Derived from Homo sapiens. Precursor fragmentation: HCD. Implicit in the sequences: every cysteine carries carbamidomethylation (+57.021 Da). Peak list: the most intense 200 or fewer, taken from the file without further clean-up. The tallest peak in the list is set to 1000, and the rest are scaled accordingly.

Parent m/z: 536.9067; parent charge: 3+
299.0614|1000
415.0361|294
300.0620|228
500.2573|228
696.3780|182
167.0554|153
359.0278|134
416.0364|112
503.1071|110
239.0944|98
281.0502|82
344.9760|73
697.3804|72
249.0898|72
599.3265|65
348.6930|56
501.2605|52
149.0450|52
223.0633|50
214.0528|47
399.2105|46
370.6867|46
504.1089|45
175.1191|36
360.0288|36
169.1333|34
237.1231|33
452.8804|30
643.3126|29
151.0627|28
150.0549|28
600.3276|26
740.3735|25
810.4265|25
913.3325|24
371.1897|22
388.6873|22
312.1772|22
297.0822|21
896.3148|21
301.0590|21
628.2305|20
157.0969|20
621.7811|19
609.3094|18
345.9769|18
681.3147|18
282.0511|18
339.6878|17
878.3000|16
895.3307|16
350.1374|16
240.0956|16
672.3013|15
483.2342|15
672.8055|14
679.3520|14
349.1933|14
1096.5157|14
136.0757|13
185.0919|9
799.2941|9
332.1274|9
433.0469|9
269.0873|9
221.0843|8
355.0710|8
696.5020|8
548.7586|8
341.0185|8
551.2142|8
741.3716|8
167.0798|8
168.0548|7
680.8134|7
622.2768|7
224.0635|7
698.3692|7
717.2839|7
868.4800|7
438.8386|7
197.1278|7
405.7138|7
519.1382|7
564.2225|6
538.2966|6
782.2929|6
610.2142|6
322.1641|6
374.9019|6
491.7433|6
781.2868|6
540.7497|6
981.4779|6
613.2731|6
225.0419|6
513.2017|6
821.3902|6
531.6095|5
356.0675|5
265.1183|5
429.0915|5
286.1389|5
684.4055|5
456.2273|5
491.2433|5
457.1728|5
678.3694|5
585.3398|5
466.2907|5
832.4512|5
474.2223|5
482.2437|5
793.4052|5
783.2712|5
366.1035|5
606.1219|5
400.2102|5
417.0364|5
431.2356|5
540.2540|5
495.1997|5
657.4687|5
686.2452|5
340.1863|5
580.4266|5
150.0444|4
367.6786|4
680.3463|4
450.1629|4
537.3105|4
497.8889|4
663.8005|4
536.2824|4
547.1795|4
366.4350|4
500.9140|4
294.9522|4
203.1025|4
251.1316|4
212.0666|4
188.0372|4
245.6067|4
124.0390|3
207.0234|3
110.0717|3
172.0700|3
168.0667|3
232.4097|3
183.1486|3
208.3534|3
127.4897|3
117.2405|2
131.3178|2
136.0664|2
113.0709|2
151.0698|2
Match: TM(+15.99)TYDGNNPVTSHR [99%]
Mods: oxidation on M2; Error: -1.0 ppm; Protein match: Solute carrier organic anion transporter family member 1B1 (SLCO1B1, Q9Y6L6); Residues: 439-452; Measured neutral mass: 1607.698 Da
Assigned peaks: 500.2573: y4 | 696.3780: y6 | 697.3804: y6 isotope | 249.0898: b2 | 599.3265: y5 | 348.6930: y6 2+ | 501.2605: y4 isotope | 399.2105: y3 | 175.1191: y1 | 600.3276: y5 isotope | 810.4265: y7 | 913.3325: b8 | 312.1772: y2 | 896.3148: b8-NH3 | 628.2305: b5 | 621.7811: y11-NH3 2+ | 339.6878: y6-H2O 2+ | 895.3307: b8-H2O | 350.1374: b3 | 672.3013: y12-NH3 2+ | 483.2342: y4-NH3 | 672.8055: y12-NH3 2+ isotope | 679.3520: y6-NH3 | 349.1933: y6 2+ isotope | 1096.5157: y10 | 136.0757: Y immonium | 185.0919: b2-CH4SO | 799.2941: b7 | 332.1274: b3-H2O | 548.7586: y10 2+ | 680.8134: y12 2+ | 622.2768: y11-NH3 2+ isotope | 405.7138: y7 2+ | 610.2142: b5-H2O | 491.7433: y9 2+ isotope | 781.2868: b7-H2O | 981.4779: y9 | 513.2017: b4 | 286.1389: b3-CH4SO | 491.2433: y9 2+ | 678.3694: y6-H2O | 482.2437: y4-H2O | 793.4052: y7-NH3 | 400.2102: y3 isotope | 540.2540: y10-NH3 2+ | 340.1863: y6-H2O 2+ isotope | 450.1629: internal YDGN | 110.0717: H immonium